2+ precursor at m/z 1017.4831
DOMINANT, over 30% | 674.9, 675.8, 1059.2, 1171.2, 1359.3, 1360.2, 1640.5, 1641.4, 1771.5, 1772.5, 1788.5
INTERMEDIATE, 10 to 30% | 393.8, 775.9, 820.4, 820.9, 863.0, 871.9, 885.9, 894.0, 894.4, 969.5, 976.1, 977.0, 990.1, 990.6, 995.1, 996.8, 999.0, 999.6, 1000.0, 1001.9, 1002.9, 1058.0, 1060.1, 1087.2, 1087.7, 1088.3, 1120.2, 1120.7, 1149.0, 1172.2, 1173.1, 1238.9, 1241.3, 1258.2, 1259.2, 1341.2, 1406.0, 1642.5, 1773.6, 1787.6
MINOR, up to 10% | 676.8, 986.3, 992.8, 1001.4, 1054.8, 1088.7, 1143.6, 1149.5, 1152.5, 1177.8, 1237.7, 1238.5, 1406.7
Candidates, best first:
  [TMT6plex]-NDYSYWLSTPALM[Oxidation]PM: 0.80
  [TMT6plex]-NDYSYWLSTPALMPM[Oxidation]: 0.10
The site of the modification is ambiguous.
Protein: Collagen alpha-3(IV) chain (COL4A3, Q01955)
Location: 1517-1531
Peak annotations under the best match: 1359.3 b9; 674.9 y6; 1360.2 b9 isotope; 1171.2 b7; 675.8 y6 isotope; 1640.5 b12; 1641.4 b12 isotope; 1172.2 b7 isotope; 1058.0 b6; 871.9 b5; 1787.6 b13; 863.0 y8; 1258.2 b8; 393.8 y3; 1259.2 b8 isotope; 1341.2 b9-18; 775.9 y7; 976.1 y9; 1241.3 b8-17

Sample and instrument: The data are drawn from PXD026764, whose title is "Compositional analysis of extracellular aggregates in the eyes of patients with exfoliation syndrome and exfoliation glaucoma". Sampled organism(s): Homo sapiens. The sample: material: lens capsule; fraction: 29% acetonitrile elution step. Protein cleavage by trypsin. Precursors were fragmented using CID; instrument: Orbitrap Fusion. Fragment m/z values are accurate only to about 0.5.